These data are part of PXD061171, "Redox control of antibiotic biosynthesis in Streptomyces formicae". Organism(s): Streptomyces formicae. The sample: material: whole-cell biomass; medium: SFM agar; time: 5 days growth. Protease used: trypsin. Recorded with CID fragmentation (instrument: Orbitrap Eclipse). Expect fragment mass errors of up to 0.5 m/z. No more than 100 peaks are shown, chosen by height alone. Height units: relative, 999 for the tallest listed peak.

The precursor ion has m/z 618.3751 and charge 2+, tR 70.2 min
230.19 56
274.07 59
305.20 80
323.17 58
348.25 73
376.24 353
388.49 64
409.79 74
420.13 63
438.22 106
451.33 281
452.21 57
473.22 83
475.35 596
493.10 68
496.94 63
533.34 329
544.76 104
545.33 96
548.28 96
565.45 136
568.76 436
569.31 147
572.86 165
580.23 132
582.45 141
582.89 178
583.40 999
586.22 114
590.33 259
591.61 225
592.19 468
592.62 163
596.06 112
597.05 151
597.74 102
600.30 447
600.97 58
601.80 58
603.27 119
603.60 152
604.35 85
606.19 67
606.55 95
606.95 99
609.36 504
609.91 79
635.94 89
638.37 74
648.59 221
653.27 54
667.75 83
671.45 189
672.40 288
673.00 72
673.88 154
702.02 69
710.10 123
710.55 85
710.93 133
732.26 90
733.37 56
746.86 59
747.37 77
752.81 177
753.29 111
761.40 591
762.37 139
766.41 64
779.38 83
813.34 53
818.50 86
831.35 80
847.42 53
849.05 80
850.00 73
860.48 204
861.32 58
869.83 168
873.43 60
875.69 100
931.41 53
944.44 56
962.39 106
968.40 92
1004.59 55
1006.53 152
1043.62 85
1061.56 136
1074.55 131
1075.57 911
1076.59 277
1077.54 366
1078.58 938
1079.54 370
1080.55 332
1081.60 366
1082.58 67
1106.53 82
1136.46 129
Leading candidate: [TMTpro]-AVPVFGSVR
P(correct): 0.99
Formula: C51[13C]7H95N13[15N]2O14 | Cleavages seen: 5 of 8 | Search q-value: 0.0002 | Protein: Succinate--CoA ligase [ADP-forming] subunit alpha (sucD, A0A291QKI9) | Neutral mass: 1234.736 Da
Assignments: 348.25 -> a1, 376.24 -> b1, 475.35 -> b2, 548.28 -> y5-NH3, 565.45 -> y5, 609.36 -> prec-H2O++, 671.45 -> b4, 761.40 -> y7, 762.37 -> y7 isotope, 818.50 -> b5, 860.48 -> y8, 861.32 -> y8 isotope, 1043.62 -> b8-H2O, 1061.56 -> b8